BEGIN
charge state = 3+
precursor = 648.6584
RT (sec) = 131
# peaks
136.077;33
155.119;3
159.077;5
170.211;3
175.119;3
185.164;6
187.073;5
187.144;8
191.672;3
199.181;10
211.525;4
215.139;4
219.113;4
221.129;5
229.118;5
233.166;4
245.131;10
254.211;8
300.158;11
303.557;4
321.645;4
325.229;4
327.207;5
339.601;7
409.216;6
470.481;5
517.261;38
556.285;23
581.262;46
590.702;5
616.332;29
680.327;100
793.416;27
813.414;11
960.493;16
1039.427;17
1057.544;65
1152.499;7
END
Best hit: GEIMEIDVPFGSIFAYR [99%]
Molecular formula: C90H134N20O26S | Calculated mass: 1942.9499 Da | Error: +1.8 ppm | Matched intensity: 32% | Bond coverage: 8 of 16 | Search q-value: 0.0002 | Order not fixed by the main ion series: G1-E2, M4-V8, G11-I13, A15-Y16
Fragment annotation:
- y1, 175.119
- y3, 409.216
- y4, 556.285
- y7, 813.414
- y8, 960.493
- y9, 1057.544
- b2, 187.073
- b3, 300.158
- a2, 159.077
- imm(Y), 136.077

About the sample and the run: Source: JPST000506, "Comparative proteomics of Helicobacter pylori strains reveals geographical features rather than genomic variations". Conditions of this sample: organism: Helicobacter pylori. The sample was digested using trypsin.